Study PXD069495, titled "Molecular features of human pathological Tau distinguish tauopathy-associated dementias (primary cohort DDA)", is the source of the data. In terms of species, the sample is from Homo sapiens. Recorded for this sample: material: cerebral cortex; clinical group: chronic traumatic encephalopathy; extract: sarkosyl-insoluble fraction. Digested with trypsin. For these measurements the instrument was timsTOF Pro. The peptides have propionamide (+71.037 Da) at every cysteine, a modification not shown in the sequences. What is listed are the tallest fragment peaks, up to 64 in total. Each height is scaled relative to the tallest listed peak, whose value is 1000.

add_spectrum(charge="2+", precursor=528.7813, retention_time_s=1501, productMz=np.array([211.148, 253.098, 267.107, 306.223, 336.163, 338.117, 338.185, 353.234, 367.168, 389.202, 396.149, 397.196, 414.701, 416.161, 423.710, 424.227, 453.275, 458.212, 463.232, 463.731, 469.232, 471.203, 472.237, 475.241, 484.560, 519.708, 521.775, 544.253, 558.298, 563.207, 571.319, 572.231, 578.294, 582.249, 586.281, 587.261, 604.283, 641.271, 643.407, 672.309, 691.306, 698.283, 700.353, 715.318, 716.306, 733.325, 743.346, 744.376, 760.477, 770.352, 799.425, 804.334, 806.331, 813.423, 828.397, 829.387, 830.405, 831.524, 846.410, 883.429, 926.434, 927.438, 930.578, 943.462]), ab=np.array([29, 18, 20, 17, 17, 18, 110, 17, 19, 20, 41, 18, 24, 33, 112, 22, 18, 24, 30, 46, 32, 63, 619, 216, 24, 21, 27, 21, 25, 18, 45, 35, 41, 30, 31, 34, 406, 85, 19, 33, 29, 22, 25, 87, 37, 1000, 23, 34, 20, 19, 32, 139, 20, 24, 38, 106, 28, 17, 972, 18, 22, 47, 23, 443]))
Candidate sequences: {"LPLEEHYR": "99%"}
Modified residues: none
Monoisotopic mass: 1055.5400 Da
Precursor mass error: +7.6 ppm
Explained intensity: 79%
Bonds covered: 6 of 7
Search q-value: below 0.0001
Order taken from the database: Y7-R8
Annotated peaks:
mz,ion
211.148,b2
267.107,int. EH
306.223,b3-H2O
338.185,y2
367.168,y5^2
414.701,y6-H2O^2
423.710,y6^2
453.275,b4
458.212,y3-NH3
463.232,y7-H2O^2
463.731,y7-NH3^2
469.232,int. PLEE
472.237,y7^2
475.241,y3
586.281,y4-H2O
587.261,y4-NH3
604.283,y4
715.318,y5-H2O
716.306,y5-NH3
733.325,y5
828.397,y6-H2O
829.387,y6-NH3
846.410,y6
926.434,y7-NH3
943.462,y7